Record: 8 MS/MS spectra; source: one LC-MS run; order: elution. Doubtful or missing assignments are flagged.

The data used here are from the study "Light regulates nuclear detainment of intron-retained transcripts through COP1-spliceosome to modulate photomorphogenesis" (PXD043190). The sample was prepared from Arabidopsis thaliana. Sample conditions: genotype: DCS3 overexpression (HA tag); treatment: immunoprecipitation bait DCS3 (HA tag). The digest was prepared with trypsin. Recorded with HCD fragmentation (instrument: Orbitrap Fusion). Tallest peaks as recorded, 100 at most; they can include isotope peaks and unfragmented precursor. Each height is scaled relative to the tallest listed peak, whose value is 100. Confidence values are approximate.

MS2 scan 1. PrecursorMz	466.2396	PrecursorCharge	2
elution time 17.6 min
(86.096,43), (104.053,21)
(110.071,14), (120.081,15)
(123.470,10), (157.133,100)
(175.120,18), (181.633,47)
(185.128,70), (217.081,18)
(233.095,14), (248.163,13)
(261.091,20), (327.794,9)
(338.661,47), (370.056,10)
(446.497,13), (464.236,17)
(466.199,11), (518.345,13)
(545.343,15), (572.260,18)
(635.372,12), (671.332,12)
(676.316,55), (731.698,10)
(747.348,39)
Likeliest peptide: ALAPDSETK [more likely than not]
Precursor neutral mass: 930.465 Da
Matched peaks: 248.163 y2, 464.236 y4, 676.316 y6, 338.661 y6^2+, 747.348 y7, 185.128 b2, 157.133 a2, 217.081 internal SE, 86.096 immonium L/I

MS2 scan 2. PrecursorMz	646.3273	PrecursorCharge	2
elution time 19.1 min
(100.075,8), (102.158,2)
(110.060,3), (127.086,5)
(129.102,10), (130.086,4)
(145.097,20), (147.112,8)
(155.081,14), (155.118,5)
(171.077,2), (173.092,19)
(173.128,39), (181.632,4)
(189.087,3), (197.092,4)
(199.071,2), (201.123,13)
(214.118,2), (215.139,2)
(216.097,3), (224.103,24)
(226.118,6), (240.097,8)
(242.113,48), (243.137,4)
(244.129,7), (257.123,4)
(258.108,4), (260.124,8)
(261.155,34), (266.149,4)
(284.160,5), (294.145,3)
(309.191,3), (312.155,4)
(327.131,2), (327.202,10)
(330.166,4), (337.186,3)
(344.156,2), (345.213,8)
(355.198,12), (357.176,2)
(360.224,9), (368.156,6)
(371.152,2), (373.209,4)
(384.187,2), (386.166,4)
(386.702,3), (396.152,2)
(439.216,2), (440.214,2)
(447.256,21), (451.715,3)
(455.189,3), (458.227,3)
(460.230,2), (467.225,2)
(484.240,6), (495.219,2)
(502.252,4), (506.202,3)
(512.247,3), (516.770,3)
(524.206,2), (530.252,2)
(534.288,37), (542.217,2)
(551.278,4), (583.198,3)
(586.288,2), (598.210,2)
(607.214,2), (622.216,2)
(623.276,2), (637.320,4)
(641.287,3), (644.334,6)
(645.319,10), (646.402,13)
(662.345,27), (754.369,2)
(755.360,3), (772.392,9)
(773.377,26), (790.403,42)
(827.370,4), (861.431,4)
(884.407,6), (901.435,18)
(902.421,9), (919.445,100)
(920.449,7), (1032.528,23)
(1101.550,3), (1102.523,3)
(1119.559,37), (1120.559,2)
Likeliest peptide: no peptide assigned
Precursor neutral mass: 1290.640 Da

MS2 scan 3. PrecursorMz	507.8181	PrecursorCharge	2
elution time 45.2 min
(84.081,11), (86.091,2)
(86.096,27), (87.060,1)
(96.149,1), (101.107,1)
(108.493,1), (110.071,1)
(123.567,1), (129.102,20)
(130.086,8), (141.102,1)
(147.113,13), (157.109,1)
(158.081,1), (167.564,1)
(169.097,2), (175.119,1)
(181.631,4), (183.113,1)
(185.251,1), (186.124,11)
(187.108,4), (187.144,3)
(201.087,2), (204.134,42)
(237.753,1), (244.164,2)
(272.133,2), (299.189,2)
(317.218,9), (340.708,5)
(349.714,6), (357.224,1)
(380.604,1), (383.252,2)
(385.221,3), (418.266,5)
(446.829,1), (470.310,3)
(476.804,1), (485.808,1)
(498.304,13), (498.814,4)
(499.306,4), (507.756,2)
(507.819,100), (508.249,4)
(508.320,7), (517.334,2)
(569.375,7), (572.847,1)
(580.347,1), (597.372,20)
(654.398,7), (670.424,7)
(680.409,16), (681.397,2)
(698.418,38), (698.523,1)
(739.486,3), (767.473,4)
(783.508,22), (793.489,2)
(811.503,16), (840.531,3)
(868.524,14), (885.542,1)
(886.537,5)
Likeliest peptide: KLNTLAGLGK [about even]
Precursor neutral mass: 1013.622 Da
Matched peaks: 147.113 y1, 204.134 y2, 317.218 y3, 886.537 y9, 698.418 b7, 349.714 b7^2+, 811.503 b8, 868.524 b9, 129.102 y1-H2O, 130.086 y1-NH3, 186.124 y2-H2O, 187.108 y2-NH3, 680.409 b7-H2O, 681.397 b7-NH3, 340.708 b7-H2O^2+, 793.489 b8-H2O, 101.107 a1, 670.424 a7, 783.508 a8, 840.531 a9, 498.814 p-H2O^2+, 507.819 p^2+, 84.081 immonium K-NH3, 86.096 immonium L/I, 508.320 p^2+ M+1

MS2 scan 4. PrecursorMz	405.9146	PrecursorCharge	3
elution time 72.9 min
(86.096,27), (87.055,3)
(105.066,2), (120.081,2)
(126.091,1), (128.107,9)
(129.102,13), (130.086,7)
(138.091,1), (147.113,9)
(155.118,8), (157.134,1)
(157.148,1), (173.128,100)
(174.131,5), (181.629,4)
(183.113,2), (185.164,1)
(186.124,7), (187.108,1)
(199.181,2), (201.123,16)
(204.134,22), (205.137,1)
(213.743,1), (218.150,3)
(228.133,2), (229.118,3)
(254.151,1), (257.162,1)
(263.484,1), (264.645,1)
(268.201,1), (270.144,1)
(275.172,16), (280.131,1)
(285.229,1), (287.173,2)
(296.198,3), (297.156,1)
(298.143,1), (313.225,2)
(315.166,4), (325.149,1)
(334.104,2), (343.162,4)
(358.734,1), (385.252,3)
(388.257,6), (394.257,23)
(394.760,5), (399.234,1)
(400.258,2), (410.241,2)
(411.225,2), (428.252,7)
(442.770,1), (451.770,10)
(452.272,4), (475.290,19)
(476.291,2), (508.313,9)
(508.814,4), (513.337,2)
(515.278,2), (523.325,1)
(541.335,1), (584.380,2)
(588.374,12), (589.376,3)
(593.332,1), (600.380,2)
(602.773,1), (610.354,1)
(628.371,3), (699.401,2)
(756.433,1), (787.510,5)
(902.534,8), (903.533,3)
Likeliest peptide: LSINSGSLVVVK [highly likely]
Elemental formula: C54H98N14O17
Precursor neutral mass: 1214.722 Da
Matched peaks: 147.113 y1, 173.128 y3^2+, 902.534 y9, 451.770 y9^2+, 508.313 y10^2+, 201.123 b2, 428.252 b4, 515.278 b5, 129.102 y1-H2O, 130.086 y1-NH3, 442.770 y9-H2O^2+, 183.113 b2-H2O, 296.198 b3-H2O, 410.241 b4-H2O, 411.225 b4-NH3, 400.258 a4, 228.133 internal IN, 297.156 internal SIN-H2O, 315.166 internal SIN, 86.096 immonium L/I, 87.055 immonium N, 452.272 y9^2+ M+1, 508.814 y10^2+ M+1, 903.533 y9 M+1

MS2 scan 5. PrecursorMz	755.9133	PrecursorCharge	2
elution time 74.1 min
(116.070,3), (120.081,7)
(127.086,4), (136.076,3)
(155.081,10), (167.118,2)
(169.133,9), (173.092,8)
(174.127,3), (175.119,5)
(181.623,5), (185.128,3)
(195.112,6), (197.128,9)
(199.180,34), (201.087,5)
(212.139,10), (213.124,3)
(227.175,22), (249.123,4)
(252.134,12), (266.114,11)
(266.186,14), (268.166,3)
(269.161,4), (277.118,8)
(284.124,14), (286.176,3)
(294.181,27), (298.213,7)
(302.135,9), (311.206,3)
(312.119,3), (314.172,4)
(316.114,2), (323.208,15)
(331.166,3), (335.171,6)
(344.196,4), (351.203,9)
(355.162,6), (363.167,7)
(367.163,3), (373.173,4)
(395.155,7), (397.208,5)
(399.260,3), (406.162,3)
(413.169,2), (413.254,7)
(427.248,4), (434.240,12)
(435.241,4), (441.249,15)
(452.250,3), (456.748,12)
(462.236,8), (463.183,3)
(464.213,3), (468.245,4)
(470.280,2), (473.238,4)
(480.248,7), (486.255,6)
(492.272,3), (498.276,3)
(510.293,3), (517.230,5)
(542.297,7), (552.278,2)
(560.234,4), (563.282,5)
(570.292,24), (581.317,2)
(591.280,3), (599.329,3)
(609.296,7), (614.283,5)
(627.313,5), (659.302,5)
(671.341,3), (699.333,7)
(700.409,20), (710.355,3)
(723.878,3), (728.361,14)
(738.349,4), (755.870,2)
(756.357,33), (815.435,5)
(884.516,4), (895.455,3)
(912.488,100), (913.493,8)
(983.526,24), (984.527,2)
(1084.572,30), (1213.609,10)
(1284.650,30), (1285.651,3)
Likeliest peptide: no peptide assigned
Precursor neutral mass: 1509.812 Da

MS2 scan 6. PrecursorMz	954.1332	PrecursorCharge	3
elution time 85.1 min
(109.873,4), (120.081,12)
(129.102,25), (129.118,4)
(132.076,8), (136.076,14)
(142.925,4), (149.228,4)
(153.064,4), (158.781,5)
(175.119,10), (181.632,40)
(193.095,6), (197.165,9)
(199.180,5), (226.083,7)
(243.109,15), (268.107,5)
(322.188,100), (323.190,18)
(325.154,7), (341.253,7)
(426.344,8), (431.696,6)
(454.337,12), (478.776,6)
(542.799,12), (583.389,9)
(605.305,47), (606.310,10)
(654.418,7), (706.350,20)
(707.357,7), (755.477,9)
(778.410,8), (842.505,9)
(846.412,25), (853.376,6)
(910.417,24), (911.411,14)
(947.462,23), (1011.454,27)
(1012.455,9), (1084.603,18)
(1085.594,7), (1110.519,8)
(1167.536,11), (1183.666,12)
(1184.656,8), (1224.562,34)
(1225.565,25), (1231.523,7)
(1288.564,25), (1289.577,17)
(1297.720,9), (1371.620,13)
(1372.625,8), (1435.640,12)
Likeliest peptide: not identified
Precursor neutral mass: 2859.378 Da

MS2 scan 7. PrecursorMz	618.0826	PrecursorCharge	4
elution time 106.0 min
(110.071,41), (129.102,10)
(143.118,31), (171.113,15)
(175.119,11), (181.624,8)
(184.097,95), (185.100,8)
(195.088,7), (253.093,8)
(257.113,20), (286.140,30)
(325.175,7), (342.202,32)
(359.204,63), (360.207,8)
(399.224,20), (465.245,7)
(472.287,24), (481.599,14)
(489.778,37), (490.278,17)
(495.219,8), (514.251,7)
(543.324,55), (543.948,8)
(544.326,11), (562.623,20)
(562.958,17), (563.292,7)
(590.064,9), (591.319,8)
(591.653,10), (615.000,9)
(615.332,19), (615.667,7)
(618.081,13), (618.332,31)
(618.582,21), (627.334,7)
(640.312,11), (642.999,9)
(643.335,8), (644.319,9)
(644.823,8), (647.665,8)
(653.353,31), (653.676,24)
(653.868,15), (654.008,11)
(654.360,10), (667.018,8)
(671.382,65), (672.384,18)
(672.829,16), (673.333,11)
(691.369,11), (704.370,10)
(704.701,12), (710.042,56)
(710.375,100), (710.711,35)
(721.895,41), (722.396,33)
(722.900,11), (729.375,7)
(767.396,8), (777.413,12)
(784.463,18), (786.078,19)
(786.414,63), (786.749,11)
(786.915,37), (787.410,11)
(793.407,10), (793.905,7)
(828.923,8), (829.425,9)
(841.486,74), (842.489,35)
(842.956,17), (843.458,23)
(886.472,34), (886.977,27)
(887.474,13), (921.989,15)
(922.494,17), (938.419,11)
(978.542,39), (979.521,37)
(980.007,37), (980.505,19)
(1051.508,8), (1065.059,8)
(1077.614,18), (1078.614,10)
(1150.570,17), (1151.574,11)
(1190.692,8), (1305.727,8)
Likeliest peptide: none found
Precursor neutral mass: 2468.301 Da

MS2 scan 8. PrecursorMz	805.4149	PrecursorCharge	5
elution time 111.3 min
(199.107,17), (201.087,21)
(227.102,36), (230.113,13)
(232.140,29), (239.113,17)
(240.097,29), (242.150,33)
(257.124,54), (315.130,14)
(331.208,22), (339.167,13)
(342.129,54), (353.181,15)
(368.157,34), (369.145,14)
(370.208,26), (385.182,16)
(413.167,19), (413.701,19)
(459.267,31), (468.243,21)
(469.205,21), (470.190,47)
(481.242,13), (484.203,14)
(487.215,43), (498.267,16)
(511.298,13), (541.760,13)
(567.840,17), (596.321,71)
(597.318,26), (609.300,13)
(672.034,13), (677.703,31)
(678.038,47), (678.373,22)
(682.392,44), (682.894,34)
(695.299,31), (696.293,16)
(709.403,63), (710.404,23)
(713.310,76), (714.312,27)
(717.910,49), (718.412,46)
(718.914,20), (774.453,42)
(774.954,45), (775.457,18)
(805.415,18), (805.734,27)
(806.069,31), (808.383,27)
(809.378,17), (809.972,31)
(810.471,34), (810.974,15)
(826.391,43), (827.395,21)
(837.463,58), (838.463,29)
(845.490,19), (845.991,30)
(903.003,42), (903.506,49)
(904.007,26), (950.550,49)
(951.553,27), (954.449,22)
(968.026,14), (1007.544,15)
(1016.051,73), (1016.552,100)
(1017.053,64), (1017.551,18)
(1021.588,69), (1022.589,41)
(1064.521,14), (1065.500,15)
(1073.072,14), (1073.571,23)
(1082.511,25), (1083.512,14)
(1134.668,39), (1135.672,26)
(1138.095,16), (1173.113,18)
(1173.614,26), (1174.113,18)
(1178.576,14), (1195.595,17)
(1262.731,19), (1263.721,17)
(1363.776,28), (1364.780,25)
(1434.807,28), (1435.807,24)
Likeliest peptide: none found
Precursor neutral mass: 4022.038 Da